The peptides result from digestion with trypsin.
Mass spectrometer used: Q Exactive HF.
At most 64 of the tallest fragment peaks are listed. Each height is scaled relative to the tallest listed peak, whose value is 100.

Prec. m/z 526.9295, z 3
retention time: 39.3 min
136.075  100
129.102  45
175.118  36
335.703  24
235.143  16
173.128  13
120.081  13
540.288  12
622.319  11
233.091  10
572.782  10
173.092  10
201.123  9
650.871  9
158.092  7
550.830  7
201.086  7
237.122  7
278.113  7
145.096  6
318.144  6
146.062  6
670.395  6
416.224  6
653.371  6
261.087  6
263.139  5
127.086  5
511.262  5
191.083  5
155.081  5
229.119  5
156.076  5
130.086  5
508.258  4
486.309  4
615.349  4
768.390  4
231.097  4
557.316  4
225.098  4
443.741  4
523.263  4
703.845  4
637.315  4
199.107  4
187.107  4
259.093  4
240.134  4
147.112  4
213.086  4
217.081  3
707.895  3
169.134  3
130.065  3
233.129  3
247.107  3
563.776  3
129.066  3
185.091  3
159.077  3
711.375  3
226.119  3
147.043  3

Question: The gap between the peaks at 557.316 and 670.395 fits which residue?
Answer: Difference 113.079, in line with leucine or isoleucine (L/I) (residue mass 113.084).

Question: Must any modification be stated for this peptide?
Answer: No modifications to list.

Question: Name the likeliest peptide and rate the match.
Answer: ATYVEETDLPRER (0.99)

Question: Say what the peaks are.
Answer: y1 = 175.118; y4 = 557.316; y5 = 670.395; y5^2 = 335.703; y7^2 = 443.741; y8^2 = 508.258; y9^2 = 572.782; y10^2 = 622.319; y11^2 = 703.845; b2 = 173.092; y1-17 = 158.092; y4-17 = 540.288; y5-17 = 653.371; y6-17 = 768.390; y9-18^2 = 563.776; b2-18 = 155.081; b3-18 = 318.144; a2 = 145.096; internal-VE-28 = 201.123; internal-ET-18 = 213.086; internal-TD = 217.081; internal-VE = 229.119; internal-ET = 231.097; internal-YV-28 = 235.143; internal-EE = 259.093; internal-YV = 263.139; imm(Y) = 136.075

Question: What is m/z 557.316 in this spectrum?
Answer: The peak at m/z 557.316 comes from y4, that is, the last 4 residues (PRER), charge 1+.